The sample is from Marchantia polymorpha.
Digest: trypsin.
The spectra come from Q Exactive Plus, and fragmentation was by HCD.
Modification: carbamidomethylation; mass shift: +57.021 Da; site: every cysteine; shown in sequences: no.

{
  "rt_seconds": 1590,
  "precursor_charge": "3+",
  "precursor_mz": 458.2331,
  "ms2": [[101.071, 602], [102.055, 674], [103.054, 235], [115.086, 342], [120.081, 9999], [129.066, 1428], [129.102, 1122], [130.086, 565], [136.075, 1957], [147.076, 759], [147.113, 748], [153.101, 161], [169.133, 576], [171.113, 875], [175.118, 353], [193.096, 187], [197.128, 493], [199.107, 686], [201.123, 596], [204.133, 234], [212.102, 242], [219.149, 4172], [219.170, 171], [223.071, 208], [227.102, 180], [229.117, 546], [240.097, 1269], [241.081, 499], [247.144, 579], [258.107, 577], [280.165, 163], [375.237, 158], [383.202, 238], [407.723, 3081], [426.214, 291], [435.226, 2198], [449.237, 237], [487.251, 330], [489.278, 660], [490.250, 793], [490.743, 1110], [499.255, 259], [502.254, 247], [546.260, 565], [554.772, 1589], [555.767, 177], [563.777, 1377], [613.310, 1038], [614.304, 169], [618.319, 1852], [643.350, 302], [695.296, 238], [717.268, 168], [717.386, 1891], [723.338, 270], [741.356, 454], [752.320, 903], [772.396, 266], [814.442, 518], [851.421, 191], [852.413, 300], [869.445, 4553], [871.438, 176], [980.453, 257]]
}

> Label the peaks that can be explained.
{"y1": 147.113, "y4": 487.251, "y5": 643.350, "y6": 772.396, "y7": 869.445, "y7++": 435.226, "y8++": 499.255, "y9++": 563.777, "y10++": 613.310, "b2": 247.144, "y1-H2O": 129.102, "y1-NH3": 130.086, "y7-NH3": 852.413, "y8-H2O++": 490.250, "y8-NH3++": 490.743, "y9-H2O++": 554.772, "a2": 219.149, "internal-VE-CO": 201.123, "internal-PN": 212.102, "internal-PE": 227.102, "internal-VE": 229.117, "internal-EQ-H2O": 240.097, "internal-EQ": 258.107, "internal-PER": 383.202, "internal-PERPNE": 723.338, "imm(Q)": 101.071, "imm(E)": 102.055, "imm(F)": 120.081}

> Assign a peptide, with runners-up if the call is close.
FVEQPERPNEK
How sure: very strong
Probably mixed in: TPVENSLR (2+), giving y1 175.118, b2 199.107, y3 375.237, y4 489.278, y5 618.319, y6 717.386, y7 814.442